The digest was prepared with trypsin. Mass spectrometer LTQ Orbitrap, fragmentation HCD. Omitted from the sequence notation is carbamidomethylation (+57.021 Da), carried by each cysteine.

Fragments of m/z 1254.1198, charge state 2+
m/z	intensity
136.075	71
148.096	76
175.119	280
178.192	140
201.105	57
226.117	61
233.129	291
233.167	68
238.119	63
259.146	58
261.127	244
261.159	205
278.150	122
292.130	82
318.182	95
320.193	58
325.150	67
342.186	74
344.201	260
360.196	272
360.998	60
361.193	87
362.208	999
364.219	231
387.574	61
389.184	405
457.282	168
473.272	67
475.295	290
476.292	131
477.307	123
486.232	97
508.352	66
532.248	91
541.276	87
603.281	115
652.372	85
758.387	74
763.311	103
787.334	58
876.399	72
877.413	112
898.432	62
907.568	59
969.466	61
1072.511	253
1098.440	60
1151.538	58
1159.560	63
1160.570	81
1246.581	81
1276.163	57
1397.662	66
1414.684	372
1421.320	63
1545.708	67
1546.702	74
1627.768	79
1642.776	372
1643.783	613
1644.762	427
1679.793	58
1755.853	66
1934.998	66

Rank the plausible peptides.
[+32.0564]-VMTIPYQPMPASSPVICAGGQDR
Assignment confidence: probable

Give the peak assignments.
136.075 = immonium Y; 175.119 = y1; 364.219 = b3; 389.184 = internal PYQ; 477.307 = b4; 486.232 = internal PYQP; 532.248 = y5; 603.281 = y6; 763.311 = y7; 876.399 = y8; 877.413 = y17-NH3(2+); 1072.511 = y10; 1159.560 = y11; 1160.570 = y11 isotope; 1246.581 = y12; 1397.662 = y14-NH3; 1414.684 = y14; 1545.708 = y15; 1546.702 = y15 isotope; 1642.776 = y16; 1643.783 = y16 isotope

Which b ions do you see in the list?
b3 and b4.

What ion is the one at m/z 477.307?
The peak at m/z 477.307 is b4: the first 4 residues (VMTI), charge 1+.

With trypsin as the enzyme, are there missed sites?
The peptide contains none.